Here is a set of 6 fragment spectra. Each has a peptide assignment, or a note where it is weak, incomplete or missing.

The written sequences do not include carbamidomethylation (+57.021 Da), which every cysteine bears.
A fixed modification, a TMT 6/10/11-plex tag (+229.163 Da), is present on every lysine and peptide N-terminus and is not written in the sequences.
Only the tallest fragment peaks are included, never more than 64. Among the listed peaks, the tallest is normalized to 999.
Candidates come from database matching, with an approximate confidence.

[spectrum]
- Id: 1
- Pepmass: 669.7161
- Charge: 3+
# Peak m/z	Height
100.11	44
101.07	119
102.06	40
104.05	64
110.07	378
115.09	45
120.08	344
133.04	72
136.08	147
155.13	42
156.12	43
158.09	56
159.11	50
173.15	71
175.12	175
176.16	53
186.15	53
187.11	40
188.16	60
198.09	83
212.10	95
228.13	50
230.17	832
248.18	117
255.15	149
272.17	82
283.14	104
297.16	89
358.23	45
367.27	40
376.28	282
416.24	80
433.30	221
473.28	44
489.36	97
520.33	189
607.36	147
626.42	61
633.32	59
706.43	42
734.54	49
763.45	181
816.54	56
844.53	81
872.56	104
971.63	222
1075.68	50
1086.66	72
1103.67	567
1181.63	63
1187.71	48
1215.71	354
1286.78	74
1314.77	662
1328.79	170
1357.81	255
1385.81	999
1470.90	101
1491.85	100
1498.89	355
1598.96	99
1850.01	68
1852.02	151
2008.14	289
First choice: QKELEEIYMLPR - 99%
Peak assignments:
230.17: tag ion
1215.71: b6
175.12: y1
1328.79: b7
255.15: y2-17
136.08: imm Y
101.07: imm Q
1491.85: b8
272.17: y2
844.53: b3
1086.66: b5
104.05: imm M
158.09: y1-17
816.54: a3
1187.71: a6
358.23: b1
102.06: imm E

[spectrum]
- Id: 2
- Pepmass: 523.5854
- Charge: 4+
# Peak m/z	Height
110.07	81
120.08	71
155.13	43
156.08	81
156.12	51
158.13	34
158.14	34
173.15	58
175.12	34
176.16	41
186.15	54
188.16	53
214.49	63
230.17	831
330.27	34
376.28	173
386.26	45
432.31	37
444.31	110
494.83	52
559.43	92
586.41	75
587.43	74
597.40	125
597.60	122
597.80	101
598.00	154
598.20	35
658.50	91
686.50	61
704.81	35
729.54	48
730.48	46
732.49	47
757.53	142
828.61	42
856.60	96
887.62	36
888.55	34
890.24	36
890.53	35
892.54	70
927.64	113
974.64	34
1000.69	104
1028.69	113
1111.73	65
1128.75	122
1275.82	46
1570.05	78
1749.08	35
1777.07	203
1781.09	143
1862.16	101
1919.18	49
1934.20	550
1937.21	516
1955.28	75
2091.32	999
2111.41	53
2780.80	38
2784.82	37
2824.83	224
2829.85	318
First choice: LESEKAIKEK - 60%
Peak assignments:
2091.32: precursor
230.17: tag ion
376.28: y1
1028.69: y5-18
444.31: a2
1749.08: y9

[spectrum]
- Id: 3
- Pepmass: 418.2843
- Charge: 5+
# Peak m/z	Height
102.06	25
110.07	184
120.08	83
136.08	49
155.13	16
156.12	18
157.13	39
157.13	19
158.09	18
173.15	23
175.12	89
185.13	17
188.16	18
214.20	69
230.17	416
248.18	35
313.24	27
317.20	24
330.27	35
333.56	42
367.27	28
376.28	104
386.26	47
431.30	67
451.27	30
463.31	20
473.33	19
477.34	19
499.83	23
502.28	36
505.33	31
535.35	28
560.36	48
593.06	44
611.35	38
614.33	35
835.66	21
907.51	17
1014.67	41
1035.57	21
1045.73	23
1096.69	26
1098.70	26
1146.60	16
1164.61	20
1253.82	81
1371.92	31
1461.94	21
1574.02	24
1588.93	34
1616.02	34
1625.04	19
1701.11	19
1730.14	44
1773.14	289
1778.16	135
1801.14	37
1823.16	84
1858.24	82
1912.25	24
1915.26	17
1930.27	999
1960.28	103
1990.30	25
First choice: EKKPKPSK - 90%
Peak assignments:
230.17: tag ion
376.28: y1
560.36: y3
1014.67: y5
102.06: imm E
1045.73: a3
463.31: y2

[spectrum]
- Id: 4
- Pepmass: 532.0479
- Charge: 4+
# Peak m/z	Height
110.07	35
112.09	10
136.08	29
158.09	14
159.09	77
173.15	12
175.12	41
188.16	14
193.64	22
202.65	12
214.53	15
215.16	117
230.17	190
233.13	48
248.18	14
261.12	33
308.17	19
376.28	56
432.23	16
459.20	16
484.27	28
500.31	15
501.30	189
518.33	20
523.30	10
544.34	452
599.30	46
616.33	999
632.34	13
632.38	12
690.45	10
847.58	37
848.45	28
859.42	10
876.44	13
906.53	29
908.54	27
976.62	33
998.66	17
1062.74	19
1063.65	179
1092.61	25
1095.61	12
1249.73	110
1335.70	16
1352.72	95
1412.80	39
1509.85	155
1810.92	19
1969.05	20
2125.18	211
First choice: RDDPYWSENKK - 99%
Peak assignments:
616.33: b3
2125.18: precursor
230.17: tag ion
501.30: b2
1063.65: y5
1509.85: y8
1249.73: y6
159.09: imm W
376.28: y1
233.13: PY-28 internal
599.30: b3-17
1412.80: y7
847.58: y3
261.12: PY internal
976.62: y4
136.08: imm Y
484.27: b2-17
848.45: a5
193.64: b1^2
876.44: b5
859.42: b5-17
112.09: imm R-17

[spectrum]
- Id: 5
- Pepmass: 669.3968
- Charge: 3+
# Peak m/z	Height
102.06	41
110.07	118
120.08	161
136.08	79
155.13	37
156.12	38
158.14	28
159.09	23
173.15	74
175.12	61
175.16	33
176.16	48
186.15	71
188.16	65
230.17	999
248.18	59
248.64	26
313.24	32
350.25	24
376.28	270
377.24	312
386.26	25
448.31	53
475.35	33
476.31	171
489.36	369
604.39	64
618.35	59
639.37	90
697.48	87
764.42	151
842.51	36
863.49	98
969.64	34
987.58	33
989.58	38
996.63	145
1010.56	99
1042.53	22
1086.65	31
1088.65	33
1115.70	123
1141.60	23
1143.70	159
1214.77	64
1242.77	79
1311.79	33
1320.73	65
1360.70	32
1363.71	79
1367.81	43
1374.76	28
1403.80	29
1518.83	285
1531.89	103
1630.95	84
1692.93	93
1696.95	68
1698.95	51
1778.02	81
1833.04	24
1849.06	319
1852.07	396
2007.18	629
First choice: FVYKFVCDLK - 99%
Peak assignments:
230.17: tag ion
489.36: y2
377.24: b1
376.28: y1
476.31: b2
120.08: imm F
1143.70: b5
764.42: y4
996.63: b4
1115.70: a5
1010.56: y6
863.49: y5
639.37: b3
136.08: imm Y
1242.77: b6
1214.77: a6
604.39: y3
448.31: a2
1367.81: y7

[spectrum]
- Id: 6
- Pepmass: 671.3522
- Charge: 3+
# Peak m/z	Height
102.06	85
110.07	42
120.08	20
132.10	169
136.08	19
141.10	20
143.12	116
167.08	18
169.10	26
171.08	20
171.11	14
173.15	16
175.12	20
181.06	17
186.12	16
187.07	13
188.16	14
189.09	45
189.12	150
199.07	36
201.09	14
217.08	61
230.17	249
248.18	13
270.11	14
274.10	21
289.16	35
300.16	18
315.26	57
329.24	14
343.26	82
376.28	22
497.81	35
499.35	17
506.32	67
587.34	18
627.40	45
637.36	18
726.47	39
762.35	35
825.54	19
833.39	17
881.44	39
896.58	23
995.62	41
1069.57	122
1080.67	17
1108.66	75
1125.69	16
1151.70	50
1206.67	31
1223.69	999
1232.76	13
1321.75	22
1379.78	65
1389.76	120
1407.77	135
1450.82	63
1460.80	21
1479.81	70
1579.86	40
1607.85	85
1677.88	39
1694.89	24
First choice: IYMKNDPSAESEGL - 99%
Peak assignments:
1223.69: b6
230.17: tag ion
132.10: y1
189.12: y2
1407.77: b8
1389.76: b8-18
102.06: imm E
1607.85: b10
343.26: b1
1108.66: b5
506.32: b2
1379.78: a8
217.08: ES internal
315.26: a1
189.09: ES-28 internal
1579.86: a10
199.07: ES-18 internal
497.81: b4^2
1206.67: b6-17
1694.89: b11
1460.80: b9-18
274.10: SEG internal
136.08: imm Y
637.36: b3
300.16: y3-18
587.34: KND internal
1080.67: a5
171.11: y2-18
201.09: AE internal
187.07: EG internal

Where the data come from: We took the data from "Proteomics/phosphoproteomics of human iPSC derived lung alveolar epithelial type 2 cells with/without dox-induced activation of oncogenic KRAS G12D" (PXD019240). Taxonomy: Homo sapiens. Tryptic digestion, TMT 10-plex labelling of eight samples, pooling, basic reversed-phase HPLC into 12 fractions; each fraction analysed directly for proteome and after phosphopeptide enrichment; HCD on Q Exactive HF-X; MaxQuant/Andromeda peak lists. The protein sample was treated with trypsin for digestion. Tandem mass spectra were obtained on Q Exactive HF-X. Charge deconvolution was applied to those fragments whose charge was readable.